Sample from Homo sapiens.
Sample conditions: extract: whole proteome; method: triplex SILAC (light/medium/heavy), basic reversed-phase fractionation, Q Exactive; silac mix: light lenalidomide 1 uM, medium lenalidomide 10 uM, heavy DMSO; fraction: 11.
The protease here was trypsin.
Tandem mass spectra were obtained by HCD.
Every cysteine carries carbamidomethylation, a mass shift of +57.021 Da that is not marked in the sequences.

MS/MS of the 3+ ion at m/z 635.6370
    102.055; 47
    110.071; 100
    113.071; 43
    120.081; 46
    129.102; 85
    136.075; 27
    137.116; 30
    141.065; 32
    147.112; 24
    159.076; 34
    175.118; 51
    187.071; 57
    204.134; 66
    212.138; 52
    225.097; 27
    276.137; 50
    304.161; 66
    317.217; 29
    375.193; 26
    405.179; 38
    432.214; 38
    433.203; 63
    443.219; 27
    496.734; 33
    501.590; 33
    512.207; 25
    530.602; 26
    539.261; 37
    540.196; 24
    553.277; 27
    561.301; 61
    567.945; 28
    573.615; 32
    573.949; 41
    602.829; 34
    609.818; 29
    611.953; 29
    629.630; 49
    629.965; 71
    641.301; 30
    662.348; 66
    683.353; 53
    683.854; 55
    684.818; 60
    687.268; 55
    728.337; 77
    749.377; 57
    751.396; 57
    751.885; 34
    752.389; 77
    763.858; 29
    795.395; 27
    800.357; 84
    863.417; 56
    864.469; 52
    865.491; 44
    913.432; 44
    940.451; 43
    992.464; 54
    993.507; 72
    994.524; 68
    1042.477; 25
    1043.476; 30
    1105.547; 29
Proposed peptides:
1. ADESHFLIENSTKEER (very strong, 99%)
Modifications: none
Calculated mass: 1903.8912 Da
Precursor error: -1.1 ppm
Intensity explained: 60%
Bond coverage: 15 of 15
Measured neutral mass: 1903.889 Da
Order not fixed by the main ion series: none
Labelled peaks: 175.118: y1 +R, 304.161: y2 +E, 433.203: y3 +E, 561.301: y4 +K, 662.348: y5 +T, 749.377: y6 +S, 375.193: y6^2+, 863.417: y7 +N, 432.214: y7^2+, 992.464: y8 +E, 496.734: y8^2+, 1105.547: y9 +I, 553.277: y9^2+, 609.818: y10^2+ +L, 683.353: y11^2+ +F, 751.885: y12^2+ +H, 795.395: y13^2+ +S, 530.602: y13^3+, 573.615: y14^3+ +E, 611.953: y15^3+ +D, 187.071: b2 +AD, 540.196: b5 +ESH, 687.268: b6 +F, 800.357: b7 +L, 913.432: b8 +I, 1042.477: b9 +E, 728.337: b13-NH3^2+, 159.076: a2, 512.207: a5, 629.630: p-H2O^3+, 629.965: p-NH3^3+, 225.097: int. SH, 102.055: Imm-E, 110.071: Imm-H, 120.081: Imm-F, 573.949: y14^3+ M+1, 683.854: y11^2+ M+1, 1043.476: b9 M+1